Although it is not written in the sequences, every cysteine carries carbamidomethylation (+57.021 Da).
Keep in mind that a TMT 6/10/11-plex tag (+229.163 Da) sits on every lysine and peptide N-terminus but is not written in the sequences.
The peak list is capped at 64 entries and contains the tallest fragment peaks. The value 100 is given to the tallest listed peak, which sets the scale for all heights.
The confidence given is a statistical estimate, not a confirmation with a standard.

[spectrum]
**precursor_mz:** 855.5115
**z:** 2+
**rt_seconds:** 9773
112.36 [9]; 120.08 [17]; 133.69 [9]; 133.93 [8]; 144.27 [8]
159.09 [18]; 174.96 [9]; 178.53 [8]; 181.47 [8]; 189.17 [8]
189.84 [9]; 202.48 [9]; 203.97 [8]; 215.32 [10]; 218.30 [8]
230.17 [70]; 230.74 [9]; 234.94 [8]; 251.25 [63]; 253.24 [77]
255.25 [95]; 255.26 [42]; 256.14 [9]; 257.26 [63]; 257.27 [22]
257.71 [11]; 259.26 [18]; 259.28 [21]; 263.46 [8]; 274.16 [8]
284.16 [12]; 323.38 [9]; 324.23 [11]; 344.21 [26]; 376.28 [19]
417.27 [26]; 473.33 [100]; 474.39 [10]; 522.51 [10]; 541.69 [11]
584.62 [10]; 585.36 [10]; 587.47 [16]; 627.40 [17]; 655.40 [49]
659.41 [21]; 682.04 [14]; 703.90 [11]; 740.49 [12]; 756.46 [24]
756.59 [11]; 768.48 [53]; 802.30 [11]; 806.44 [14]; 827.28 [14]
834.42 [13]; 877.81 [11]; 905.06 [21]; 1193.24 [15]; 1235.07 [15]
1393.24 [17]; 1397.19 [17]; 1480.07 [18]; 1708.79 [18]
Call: NTPLLWPWPK
Probability: 0.99
Elemental formula: C79[13C]8H130N16[15N]2O17; Error: +0.8 ppm; Matched intensity: 33%; Backbone bonds with an ion: 7 of 9; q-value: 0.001; Protein: Si:ch211-210c8.6 (A0A3Q2DYS3); Location: 263-272; Organism: Cyprinodon variegatus; Measured neutral mass: 1709.008 Da; Order not shown by the fragments: T2-L4
Annotation: 473.33 -> y2, 230.17 -> tag ion, 768.48 -> b5, 655.40 -> b4, 344.21 -> b1, 417.27 -> a2, 756.46 -> y4, 659.41 -> y3, 376.28 -> y1, 159.09 -> W immonium, 627.40 -> a4, 740.49 -> a5, 324.23 -> PLL internal

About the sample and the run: In terms of species, the sample is from Cyprinodon variegatus. Experimental condition: run type: fraction series; material: liver; sex: male; TMT mix: 5 ethinyl estradiol 100 ng/L pools and 5 solvent control (DMSO) pools; time: 7 days exposure. Enzyme used for proteolysis: trypsin. Mass spectrometer used: LTQ Orbitrap Elite.